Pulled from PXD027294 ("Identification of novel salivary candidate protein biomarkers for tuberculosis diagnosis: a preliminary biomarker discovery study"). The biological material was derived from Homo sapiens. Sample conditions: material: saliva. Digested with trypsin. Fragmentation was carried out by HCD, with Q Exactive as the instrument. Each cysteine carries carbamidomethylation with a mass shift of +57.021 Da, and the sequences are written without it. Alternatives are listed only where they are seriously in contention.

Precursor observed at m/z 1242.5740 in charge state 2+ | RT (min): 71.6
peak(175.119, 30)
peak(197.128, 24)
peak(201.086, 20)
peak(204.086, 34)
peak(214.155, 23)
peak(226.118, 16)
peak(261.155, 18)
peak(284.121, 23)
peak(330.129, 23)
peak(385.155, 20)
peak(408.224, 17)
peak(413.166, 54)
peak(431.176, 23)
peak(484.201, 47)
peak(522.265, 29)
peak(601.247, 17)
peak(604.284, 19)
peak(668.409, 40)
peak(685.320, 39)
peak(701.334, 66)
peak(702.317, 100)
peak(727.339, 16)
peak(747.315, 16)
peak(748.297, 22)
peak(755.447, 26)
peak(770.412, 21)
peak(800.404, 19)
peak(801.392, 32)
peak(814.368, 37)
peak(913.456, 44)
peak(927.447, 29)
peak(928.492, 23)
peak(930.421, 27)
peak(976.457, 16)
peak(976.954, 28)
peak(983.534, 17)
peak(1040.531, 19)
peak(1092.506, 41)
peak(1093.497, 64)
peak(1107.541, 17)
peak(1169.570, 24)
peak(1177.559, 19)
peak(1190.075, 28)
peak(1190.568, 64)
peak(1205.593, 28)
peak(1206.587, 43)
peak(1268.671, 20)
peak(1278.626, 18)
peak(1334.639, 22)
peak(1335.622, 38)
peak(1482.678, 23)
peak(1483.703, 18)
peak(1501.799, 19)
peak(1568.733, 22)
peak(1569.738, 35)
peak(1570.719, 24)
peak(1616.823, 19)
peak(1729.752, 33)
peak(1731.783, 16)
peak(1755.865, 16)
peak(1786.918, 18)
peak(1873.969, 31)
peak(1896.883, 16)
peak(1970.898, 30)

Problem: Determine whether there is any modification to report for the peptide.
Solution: Yes. Modification entry: acetylation on the N-terminus.

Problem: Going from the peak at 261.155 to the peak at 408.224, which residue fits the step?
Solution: Spacing 147.069 -> phenylalanine (F), residue mass 147.068.

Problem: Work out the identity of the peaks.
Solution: {"y_2 +NK": 261.155, "y_3 +F": 408.224, "y_4 +N": 522.265, "y_5 +Y": 685.320, "y_6 +E": 814.368, "y_7 +L": 927.447, "y_8 +I": 1040.531, "y_9 +E": 1169.570, "b_2 +(+42.01)-SA": 201.086, "b_3 +E": 330.129, "b_4 +T": 431.176, "b_4-H2O": 413.166, "b_5-H2O": 484.201}

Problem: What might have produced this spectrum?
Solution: (+42.01)-SAETASGPTEDQVEILEYNFNK (0.99)

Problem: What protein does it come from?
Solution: Homeodomain-only protein (HOPX, Q9BPY8), residues 2 to 23.